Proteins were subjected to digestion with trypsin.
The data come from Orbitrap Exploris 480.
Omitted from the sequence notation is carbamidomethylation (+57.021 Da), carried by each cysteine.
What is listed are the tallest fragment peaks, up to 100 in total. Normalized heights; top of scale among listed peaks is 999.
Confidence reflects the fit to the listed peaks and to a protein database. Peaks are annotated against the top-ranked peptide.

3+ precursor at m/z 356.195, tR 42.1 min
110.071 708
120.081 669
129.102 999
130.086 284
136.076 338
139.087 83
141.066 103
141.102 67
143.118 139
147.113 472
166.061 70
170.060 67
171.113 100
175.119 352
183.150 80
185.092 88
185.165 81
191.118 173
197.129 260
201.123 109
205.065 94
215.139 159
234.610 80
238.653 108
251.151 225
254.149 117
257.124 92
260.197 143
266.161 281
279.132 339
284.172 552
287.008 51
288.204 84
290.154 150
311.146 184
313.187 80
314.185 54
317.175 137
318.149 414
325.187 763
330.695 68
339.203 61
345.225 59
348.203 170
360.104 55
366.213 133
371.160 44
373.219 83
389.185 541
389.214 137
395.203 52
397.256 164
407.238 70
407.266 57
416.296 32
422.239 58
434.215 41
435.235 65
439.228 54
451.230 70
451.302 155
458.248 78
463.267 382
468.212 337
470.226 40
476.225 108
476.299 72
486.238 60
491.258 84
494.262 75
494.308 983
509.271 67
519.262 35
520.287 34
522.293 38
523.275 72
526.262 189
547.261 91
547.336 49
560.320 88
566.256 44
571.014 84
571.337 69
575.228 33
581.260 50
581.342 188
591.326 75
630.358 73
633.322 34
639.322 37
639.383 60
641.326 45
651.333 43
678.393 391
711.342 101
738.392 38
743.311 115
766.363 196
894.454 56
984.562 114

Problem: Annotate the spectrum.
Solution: 147.11 -> y1; 284.17 -> y2; 397.26 -> y3; 494.31 -> y4; 581.34 -> y5; 678.39 -> y6; 205.07 -> b2; 318.15 -> b3; 389.19 -> b4; 486.24 -> b5; 129.10 -> y1-18; 130.09 -> y1-17; 266.16 -> y2-18; 476.30 -> y4-18; 330.70 -> y6-18(2+); 366.21 -> y7-18(2+); 141.07 -> b2-64; 254.15 -> b3-64; 325.19 -> b4-64; 422.24 -> b5-64; 509.27 -> b6-64; 290.15 -> a3; 339.20 -> int(GIAP); 348.20 -> int(PIH); 435.24 -> int(SPIH); 110.07 -> immonium H

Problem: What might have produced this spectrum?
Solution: M[Oxidation]GIAPSPIHK, 99%

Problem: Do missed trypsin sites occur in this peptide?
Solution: Zero.